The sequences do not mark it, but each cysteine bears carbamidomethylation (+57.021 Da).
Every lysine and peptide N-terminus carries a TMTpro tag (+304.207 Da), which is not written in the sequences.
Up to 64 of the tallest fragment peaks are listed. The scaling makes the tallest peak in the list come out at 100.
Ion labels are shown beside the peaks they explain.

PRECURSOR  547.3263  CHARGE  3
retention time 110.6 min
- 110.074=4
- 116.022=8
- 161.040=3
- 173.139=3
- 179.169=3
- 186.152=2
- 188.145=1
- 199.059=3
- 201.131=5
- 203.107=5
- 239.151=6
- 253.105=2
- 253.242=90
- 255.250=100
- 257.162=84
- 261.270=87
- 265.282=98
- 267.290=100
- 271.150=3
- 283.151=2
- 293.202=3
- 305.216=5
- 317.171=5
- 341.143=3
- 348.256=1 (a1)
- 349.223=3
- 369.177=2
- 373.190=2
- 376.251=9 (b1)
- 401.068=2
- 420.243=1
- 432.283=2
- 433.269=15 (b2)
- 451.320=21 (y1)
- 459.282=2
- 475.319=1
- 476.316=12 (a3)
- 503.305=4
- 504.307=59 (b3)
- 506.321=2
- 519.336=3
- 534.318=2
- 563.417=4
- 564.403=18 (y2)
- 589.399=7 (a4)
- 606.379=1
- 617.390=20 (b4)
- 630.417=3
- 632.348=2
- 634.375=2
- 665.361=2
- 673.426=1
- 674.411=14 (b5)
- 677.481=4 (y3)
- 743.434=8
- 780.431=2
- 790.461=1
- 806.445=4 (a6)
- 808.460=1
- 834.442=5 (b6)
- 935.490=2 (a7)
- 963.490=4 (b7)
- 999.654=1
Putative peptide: AGAIGCELLK
Est. probability: 99%
Other possibilities: none
Modified residues: only the fixed ones; Theoretical neutral mass: 1638.9624 Da; Error: -3.3 ppm; Matched intensity: 22%; Bonds covered: 9 of 9; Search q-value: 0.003; Precursor neutral mass: 1638.957 Da; Termini: one end was not made by the enzyme

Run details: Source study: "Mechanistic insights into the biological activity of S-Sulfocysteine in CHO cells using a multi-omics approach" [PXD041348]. The sample material stems from Cricetulus griseus. Sample details: run type: fraction series; strain: CHO-K1 GS; material: cells; extract: tryptic peptides, high pH reversed-phase fraction; fraction: fraction 3. Proteolysis: trypsin. The mass spectrometer used for acquisition was timsTOF Pro.